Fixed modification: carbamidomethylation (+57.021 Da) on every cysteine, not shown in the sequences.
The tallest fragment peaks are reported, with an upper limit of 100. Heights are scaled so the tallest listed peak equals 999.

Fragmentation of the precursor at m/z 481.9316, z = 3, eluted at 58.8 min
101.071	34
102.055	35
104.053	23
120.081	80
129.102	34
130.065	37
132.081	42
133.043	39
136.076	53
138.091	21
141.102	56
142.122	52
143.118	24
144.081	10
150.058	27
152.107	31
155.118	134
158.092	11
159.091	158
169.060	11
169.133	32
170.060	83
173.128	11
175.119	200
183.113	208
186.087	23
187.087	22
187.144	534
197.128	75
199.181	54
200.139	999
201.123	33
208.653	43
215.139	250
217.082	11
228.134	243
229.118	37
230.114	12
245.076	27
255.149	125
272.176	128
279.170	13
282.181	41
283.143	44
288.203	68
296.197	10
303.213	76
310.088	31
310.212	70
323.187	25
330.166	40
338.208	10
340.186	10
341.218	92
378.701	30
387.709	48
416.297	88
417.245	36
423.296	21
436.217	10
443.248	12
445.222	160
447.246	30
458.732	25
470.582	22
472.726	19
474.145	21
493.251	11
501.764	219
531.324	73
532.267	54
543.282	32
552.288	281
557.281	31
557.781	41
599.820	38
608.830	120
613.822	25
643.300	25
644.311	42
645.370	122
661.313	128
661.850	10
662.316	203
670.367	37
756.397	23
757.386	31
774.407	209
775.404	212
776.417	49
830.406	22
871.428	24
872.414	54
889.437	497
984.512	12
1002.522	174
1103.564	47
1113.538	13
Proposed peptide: NLLTLDENDIKR
Estimated confidence: 0.99
Mods: none; Chemical formula: C61H106N18O22; Calculated mass: 1442.7729 Da; Explained intensity: 64%; Cleavages seen: 10 of 11; Source protein: Ribosomal protein S9 (GL50803_004547, A8BKS8); Protein's organism: Giardia intestinalis; Precursor neutral mass: 1442.773 Da
Fragment matches:
102.06  E immonium
158.09  y1-NH3
175.12  y1
187.14  int LT-CO
197.13  int LT-H2O
200.14  a2
201.12  int LD-CO
208.65  y3 2+
215.14  int LT
217.08  int DE-CO
228.13  b2
229.12  int LD
245.08  int DE
303.21  y2
323.19  y5 2+
330.17  int TLD
341.22  b3
378.70  y6-H2O 2+
387.71  y6 2+
416.30  y3
436.22  y7-H2O 2+
443.25  int LTLD
445.22  y7 2+
474.15  int DEND
493.25  y8-NH3 2+
501.76  y8 2+
531.32  y4
543.28  y9-H2O 2+
552.29  y9 2+
599.82  y10-H2O 2+
608.83  y10 2+
645.37  y5
756.40  y6-H2O
757.39  y6-NH3
774.41  y6
871.43  y7-H2O
872.41  y7-NH3
889.44  y7
984.51  y8-H2O
1002.52  y8
1103.56  y9

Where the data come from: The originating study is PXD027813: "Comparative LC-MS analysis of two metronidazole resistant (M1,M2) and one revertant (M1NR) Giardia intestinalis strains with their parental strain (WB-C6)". The material is from Giardia lamblia ATCC 50803. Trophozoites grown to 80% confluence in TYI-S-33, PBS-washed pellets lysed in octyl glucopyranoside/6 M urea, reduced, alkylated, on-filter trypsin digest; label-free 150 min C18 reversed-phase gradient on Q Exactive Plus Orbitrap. Experimental condition: material: trophozoite cells; medium: TYI-S-33; strain: WB-C6; genotype: parental, metronidazole sensitive. Protein cleavage by trypsin. The instrument in this experiment was Q Exactive Plus; ions were fragmented by HCD.